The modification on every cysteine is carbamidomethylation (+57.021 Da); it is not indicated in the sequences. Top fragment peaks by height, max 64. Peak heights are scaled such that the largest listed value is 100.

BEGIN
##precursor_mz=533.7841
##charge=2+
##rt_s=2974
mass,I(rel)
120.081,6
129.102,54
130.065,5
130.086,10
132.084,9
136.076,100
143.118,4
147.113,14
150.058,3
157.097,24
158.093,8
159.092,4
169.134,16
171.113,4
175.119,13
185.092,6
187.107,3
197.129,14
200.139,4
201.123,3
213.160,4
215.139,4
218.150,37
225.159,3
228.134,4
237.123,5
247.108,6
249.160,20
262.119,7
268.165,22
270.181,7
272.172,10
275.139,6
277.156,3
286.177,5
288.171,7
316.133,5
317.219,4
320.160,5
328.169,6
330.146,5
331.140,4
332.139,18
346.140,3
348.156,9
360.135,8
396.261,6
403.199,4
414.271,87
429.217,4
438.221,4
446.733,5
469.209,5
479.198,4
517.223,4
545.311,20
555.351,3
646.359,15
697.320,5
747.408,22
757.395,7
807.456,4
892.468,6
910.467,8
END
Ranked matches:
1. (carb)-LYTTMPVAK (99%)
Mods: carbamylation on the N-terminus
Chemical formula: C48H79N11O14S
Precursor error: +0.7 ppm
Protein: Eukaryotic translation initiation factor 3 subunit L (EIF3L, Q9Y262)
Protein positions: 466-474
Protein's organism: Homo sapiens
Neutral mass: 1065.554 Da
Order taken from the database: none
Fragment assignments:
mz,ion
147.11,y_1
218.15,y_2
317.22,y_3
414.27,y_4
545.31,y_5
646.36,y_6
747.41,y_7
910.47,y_8
157.10,b_1
320.16,b_2
130.09,y_1-NH3
200.14,y_2-H2O
201.12,y_2-NH3
396.26,y_4-H2O
892.47,y_8-H2O
446.73,y_8-H2O++
403.20,b_3-H2O
129.10,a_1
143.12,internal-VA-CO
169.13,internal-PV-CO
171.11,internal-VA
197.13,internal-PV
268.17,internal-PVA
328.17,internal-MPV
330.15,internal-TMP
429.22,internal-TMPV
136.08,immonium Y

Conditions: This sample is of Homo sapiens origin. Experimental condition: clinical group: histologically normal; time: adult; material: monocytes; extract: basic reversed-phase peptide fractionation; method: basic reversed-phase fractionation, LTQ Orbitrap Elite; fraction: 27. Cleavage enzyme: trypsin. The experiment used HCD for fragmentation.